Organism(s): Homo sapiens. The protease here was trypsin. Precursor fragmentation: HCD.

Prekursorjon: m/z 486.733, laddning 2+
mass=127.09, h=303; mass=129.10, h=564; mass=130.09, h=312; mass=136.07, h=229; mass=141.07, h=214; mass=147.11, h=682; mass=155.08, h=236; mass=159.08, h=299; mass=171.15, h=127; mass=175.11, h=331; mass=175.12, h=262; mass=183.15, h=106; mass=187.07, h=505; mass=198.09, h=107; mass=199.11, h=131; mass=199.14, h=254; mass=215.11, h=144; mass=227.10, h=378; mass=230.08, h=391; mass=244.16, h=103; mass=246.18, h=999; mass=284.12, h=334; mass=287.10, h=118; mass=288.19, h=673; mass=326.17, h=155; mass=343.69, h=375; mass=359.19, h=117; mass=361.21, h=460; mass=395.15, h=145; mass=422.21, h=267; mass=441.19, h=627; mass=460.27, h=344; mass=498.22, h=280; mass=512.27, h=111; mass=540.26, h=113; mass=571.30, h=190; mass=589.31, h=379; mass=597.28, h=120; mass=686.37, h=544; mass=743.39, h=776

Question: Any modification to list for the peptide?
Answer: Yes, namely carbamylation on the N-terminus.

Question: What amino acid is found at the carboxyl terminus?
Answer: Residue: lysine (K).

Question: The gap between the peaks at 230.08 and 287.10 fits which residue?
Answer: Peak-to-peak difference 57.02; matches glycine (G), residue mass 57.02.

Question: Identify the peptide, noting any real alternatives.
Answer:
#1 [+43.0058]-GEGPEVDVK | high, 90%

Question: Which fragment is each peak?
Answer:
127.09	int. GP-CO
129.10	y1-H2O
130.09	y1-NH3
147.11	y1
155.08	int. GP
159.08	int. EG-CO
187.07	int. EG
199.11	int. PE-CO
227.10	int. PE
230.08	b2
246.18	y2
284.12	int. EGP
287.10	b3
326.17	int. PEV
343.69	y6++
361.21	y3
441.19	int. PEVD
460.27	y4
540.26	int. PEVDV
571.30	y5-H2O
589.31	y5
686.37	y6
743.39	y7

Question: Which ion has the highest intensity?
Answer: The ion y2 accounts for m/z 246.18: the last 2 residues (VK), charge 1+.

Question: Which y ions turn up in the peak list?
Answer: y1, y2, y3, y4, y5, y6 and y7.